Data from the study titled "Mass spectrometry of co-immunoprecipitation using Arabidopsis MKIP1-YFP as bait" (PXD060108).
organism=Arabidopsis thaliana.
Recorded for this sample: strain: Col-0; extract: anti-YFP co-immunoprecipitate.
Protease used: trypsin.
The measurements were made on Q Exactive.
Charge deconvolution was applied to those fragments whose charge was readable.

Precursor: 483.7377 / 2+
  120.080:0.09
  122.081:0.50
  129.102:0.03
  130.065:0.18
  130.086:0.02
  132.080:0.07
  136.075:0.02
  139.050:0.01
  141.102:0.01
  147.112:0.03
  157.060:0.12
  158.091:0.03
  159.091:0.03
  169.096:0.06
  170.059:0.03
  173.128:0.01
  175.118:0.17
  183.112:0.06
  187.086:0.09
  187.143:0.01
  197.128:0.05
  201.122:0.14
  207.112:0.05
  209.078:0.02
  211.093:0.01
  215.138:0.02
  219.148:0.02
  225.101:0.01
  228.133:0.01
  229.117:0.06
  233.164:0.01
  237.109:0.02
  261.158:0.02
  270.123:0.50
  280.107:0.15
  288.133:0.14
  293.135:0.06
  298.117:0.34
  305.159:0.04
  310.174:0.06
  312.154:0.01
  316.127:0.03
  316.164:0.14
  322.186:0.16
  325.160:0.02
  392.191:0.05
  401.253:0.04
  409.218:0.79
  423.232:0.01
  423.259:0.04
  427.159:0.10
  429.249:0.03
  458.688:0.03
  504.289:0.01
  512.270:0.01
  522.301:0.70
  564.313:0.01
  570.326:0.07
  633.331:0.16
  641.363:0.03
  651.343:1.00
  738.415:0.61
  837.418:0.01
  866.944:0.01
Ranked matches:
1. EWELSFR, 99%
Mods: none; Elemental formula: C45H63N11O13; Precursor mass error: +0.2 ppm; Matched intensity: 55%; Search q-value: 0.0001; Source protein: Photosystem II protein D1 (psbA, P83755); Protein positions: 130-136
Peak identities: 120.080 is imm F, 158.091 is y1-NH3+, 159.091 is imm W, 173.128 is int. LS-CO, 175.118 is y1+, 183.112 is int. LS-H2O, 201.122 is int. LS, 288.133 is a2+, 298.117 is b2-H2O+, 305.159 is y2-NH3+, 316.127 is b2+, 322.186 is y2+, 392.191 is y3-NH3+, 409.218 is y3+, 427.159 is b3-H2O+, 504.289 is y4-H2O+, 522.301 is y4+, 633.331 is y5-H2O+, 651.343 is y5+, 837.418 is y6+